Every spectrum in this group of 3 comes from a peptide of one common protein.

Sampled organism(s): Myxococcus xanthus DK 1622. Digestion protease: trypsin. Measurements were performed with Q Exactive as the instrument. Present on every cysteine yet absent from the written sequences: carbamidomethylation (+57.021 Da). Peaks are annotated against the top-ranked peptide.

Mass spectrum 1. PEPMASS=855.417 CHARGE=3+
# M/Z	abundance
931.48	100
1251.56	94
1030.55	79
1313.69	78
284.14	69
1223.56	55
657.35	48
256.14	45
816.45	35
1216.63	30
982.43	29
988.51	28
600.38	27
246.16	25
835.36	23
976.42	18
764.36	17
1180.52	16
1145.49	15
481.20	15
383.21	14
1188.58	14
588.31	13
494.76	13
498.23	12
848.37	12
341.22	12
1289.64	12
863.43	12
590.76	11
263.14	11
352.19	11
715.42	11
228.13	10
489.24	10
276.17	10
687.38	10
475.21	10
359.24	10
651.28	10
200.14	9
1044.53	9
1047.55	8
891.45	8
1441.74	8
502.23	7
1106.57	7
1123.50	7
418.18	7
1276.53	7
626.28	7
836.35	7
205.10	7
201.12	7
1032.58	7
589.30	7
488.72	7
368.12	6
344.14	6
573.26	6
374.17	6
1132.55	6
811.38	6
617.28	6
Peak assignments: y2 +AR (246.16); y3 +L (359.24); y5 +QL (600.38); y7 +TD (816.45); y8 +D (931.48); y9 +V (1030.55); y10 +W (1216.63); y11 +P (1313.69); y11++ (657.35); y13 +GA (1441.74); b4 (475.21); b7 +PFE (848.37); b8 +Q (976.42); b8++ (488.72); b9 +F (1123.50); b10 +G (1180.52); b10++ (590.76); b11 +A (1251.56); b11++ (626.28); b11-H2O++ (617.28); a11 (1223.56); int. FG (205.10); int. PW-CO (256.14); int. PW (284.14); int. PFE (374.17); int. PWV (383.21); int. PWVD (498.23); int. PFEQ (502.23)
Best match: GTCRPFEQFGAPWVDTDQLLAR
Match probability: 99%

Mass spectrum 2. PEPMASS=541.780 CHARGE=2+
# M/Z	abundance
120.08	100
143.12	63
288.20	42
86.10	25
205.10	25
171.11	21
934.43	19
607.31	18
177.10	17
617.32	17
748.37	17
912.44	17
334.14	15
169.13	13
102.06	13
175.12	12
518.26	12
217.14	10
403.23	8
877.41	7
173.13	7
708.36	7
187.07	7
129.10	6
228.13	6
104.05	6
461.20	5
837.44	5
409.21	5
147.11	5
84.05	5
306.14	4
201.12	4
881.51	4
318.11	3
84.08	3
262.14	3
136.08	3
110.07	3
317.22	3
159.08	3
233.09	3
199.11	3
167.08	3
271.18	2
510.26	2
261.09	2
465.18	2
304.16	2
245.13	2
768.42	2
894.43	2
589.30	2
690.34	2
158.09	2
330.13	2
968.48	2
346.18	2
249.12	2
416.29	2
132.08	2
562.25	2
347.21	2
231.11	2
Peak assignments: y1 +K (147.11); y2 +D (262.14); y3 +F (409.21); y4 +T (510.26); y5 +P (607.31); y5++ (304.16); y6 +T (708.36); y8 +GF (912.44); b2 +AV (171.11); b3 +G (228.13); y1-H2O (129.10); y5-H2O (589.30); y6-H2O (690.34); y8-H2O (894.43); a2 (143.12); int. TP (199.11); int. FT-H2O (231.11); int. FT (249.12); int. GFT (306.14); int. FTP (346.18); int. PTFD (461.20); immonium K-NH3 (84.08); immonium F (120.08)
Best match: AVGFTPTFDK
Match probability: 99%
Probably mixed in: FGEMVDDLR, charge 2, m/z 541.25; its peaks: y1 (175.12); b2 (205.10); y2 (288.20); b3 (334.14); y3 (403.23); b4 (465.18); y4 (518.26); y5 (617.32); y6 (748.37); y7 (877.41); y8 (934.43)

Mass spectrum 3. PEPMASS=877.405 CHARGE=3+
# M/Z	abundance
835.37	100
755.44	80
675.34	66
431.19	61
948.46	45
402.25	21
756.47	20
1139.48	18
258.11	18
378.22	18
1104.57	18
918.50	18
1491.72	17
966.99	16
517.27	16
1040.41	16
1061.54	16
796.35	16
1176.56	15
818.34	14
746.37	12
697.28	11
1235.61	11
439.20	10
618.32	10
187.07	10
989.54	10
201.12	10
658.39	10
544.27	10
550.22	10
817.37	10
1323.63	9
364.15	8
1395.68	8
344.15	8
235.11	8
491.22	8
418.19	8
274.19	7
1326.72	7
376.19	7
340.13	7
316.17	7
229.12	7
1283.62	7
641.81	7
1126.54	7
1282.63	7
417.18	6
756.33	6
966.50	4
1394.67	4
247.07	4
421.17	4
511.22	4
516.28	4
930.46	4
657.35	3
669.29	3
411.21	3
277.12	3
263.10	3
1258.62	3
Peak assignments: y2 +VR (274.19); y3 +Q (402.25); y4 +D (517.27); y5 +T (618.32); y6 +G (675.34); y7 +C (835.37); y7++ (418.19); y8 +L (948.46); y9 +L (1061.54); y10 +D (1176.56); y11 +F (1323.63); y12 +A (1394.67); y13 +P (1491.72); y13++ (746.37); b2 +AD (187.07); b3 +A (258.11); b4 +Y (421.17); b5 +E (550.22); b6 +F (697.28); b7 +V (796.35); b9 +ED (1040.41); b10 +V (1139.48); y7-NH3 (818.34); a6 (669.29); int. VE-CO (201.12); int. VE (229.12); int. AY (235.11); int. FD (263.10); int. EF (277.12); int. PAF (316.17); int. VED (344.15); int. AYE (364.15); int. EFV (376.19); int. PAFD (431.19); int. FVED (491.22); int. AYEF (511.22); int. PAFDL (544.27)
Best match: ADAYEFVEDVPAFDLLCGTDQVR
Match probability: 99%

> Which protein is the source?
DUF1343 domain-containing protein (MXAN_4187, Q1D4R1).

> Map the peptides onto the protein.
GTCRPFEQFGAPWVDTDQLLAR (263-284), AVGFTPTFDK (297-306), ADAYEFVEDVPAFDLLCGTDQVR (350-372).

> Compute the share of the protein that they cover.
Coverage = 55/406 residues = 14%.